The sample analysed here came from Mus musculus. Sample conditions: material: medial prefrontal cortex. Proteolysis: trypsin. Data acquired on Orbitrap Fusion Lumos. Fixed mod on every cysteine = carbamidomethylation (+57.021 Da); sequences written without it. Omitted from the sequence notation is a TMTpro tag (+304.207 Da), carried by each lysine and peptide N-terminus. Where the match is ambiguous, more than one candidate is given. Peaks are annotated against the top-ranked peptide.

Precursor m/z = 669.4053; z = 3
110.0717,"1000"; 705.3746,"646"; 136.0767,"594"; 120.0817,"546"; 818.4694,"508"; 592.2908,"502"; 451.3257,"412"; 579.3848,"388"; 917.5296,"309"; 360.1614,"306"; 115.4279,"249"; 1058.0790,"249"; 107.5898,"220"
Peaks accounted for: 110.0717 [imm H], 705.3746 [b4], 120.0817 [imm F], 818.4694 [b5], 592.2908 [b3], 451.3257 [y1], 579.3848 [y2], 917.5296 [b6]
Call: GDDLIVFLHIQK (almost certain)
Modified residues: only the fixed ones
Elemental formula: C81[13C]14H154N18[15N]4O24
Bonds covered: 6 of 11
From protein: Heparan-sulfate 6-O-sulfotransferase 2 (Hs6st2, Q80UW0)
Location: 225-236
Species: Mus musculus